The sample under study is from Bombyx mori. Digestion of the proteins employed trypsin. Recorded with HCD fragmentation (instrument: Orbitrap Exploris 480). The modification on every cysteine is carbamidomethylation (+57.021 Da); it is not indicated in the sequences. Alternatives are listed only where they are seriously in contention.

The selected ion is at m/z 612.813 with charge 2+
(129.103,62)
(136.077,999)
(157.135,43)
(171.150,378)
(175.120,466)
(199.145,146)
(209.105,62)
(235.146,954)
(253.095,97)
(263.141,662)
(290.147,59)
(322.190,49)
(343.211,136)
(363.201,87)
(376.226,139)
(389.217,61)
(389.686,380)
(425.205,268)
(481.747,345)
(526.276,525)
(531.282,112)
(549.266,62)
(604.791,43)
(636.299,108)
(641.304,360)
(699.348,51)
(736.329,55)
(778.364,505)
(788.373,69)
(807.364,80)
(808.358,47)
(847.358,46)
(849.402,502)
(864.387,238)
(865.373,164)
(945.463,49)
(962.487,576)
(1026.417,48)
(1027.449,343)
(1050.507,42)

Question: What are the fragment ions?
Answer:
175.12	y1 +R
290.15	y2 +D
389.22	y3 +V
526.28	y4 +H
641.30	y5 +D
778.36	y6 +H
389.69	y6^2
849.40	y7 +A
425.21	y7^2
962.49	y8 +L
481.75	y8^2
531.28	y9^2 +V
263.14	b2 +YV
376.23	b3 +L
699.35	b6 +AHD
1050.51	b9 +HVD
945.46	y8-NH3
235.15	a2
209.11	int. AH
253.10	int. HD
322.19	int. LAH
136.08	imm Y

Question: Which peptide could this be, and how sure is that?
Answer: YVLAHDHVDR
Chance of being right: 99%
Also possible: none
Likely also present: VVYGGNSADSTR [z=2] - b2 199.15, y3 363.20, y5 549.27, y6 636.30, y8 807.36, y9 864.39, y10 1027.45